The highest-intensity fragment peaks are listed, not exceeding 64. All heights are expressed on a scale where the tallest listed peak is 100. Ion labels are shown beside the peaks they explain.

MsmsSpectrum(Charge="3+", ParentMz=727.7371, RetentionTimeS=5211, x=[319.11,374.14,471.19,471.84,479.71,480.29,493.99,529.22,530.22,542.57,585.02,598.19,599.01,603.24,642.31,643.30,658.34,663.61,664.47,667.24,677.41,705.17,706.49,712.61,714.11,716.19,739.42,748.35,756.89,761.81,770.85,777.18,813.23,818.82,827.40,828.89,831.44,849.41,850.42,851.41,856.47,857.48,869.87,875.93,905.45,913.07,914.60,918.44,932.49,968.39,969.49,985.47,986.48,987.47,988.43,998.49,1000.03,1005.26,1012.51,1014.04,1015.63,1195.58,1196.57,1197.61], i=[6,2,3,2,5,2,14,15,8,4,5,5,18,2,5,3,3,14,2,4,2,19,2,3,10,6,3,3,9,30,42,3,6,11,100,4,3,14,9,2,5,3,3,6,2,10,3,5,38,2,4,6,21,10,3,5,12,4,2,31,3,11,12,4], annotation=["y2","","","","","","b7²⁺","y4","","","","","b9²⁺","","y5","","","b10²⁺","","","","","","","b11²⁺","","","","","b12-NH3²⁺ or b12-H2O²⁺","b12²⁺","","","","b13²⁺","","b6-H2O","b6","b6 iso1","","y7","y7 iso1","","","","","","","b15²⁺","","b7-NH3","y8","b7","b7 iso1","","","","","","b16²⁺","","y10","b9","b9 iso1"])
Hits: {"[TMT6plex]-LFSTGNHPIETLLPLYH": "99%"}
Mods: a TMT 6/10/11-plex tag on the N-terminus | Elemental formula: C100[13C]4H158N23[15N]O27 | Theoretical neutral mass: 2180.1833 Da | Cleavages seen: 9 of 16 | Termini: one end was not made by the enzyme | Order not shown by the fragments: L1-N6, P8-I9, P14-L15

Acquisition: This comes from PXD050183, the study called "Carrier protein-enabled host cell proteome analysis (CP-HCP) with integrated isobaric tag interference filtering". The sample was obtained from Escherichia coli. Sample details: strain: DH5-alpha; material: cell lysate digest; medium: LB broth. Protease for the digest: trypsin. The mass spectrometer used was Orbitrap Fusion, with CID as the fragmentation method. MS2 resolution: low (0.5 m/z tolerance).